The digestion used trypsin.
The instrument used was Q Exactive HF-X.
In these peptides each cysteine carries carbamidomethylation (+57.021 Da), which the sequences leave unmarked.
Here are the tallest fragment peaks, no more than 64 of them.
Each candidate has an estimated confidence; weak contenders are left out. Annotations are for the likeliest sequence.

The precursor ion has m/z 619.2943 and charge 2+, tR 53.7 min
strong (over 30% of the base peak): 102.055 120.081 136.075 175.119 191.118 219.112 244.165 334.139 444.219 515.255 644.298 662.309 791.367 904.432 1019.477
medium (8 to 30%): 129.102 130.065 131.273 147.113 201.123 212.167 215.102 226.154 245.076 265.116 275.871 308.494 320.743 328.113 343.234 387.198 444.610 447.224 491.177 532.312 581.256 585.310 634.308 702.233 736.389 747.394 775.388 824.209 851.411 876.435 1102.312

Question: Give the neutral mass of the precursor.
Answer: 1236.574 Da, from (m/z − 1.00728) × 2.

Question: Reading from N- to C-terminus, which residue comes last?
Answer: Arginine, symbol R.

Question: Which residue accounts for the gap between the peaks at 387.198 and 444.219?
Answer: Observed 57.021, residue mass 57.021, matched to glycine (G).

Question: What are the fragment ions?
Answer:
102.055: immonium E
120.081: immonium F
175.119: y1
191.118: a2
219.112: b2
334.139: b3
387.198: y3
444.219: y4
447.224: b4
515.255: y5
644.298: y6
791.367: y7
1019.477: y9

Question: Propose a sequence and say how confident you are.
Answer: AFDLFEAGPDR - confident

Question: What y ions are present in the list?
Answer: y1, y3, y4, y5, y6, y7 and y9.

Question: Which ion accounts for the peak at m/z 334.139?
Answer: mz=334.139; ion=b3; description=the first 3 residues (AFD), charge 1+

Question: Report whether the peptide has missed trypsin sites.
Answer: No site was missed.